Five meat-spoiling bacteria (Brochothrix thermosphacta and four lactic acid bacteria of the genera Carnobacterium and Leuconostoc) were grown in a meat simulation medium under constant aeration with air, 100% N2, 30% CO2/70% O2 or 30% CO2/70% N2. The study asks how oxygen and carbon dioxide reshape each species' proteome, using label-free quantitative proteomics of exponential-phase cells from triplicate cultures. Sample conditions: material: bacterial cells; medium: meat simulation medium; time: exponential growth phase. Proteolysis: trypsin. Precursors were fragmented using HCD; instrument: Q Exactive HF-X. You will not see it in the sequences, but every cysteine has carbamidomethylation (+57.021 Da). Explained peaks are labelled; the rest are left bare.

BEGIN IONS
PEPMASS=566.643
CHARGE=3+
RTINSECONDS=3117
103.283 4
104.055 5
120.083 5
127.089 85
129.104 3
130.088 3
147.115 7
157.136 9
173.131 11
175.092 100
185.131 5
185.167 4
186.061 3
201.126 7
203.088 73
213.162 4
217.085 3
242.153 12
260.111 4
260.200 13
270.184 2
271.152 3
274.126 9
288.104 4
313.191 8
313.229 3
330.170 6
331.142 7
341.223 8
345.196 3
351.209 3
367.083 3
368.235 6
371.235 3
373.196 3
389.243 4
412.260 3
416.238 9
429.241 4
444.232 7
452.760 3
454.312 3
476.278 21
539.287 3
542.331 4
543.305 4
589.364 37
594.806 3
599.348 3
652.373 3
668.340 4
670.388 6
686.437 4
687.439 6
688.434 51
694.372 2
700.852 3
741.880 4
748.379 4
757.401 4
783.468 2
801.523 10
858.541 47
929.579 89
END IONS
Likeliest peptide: unidentified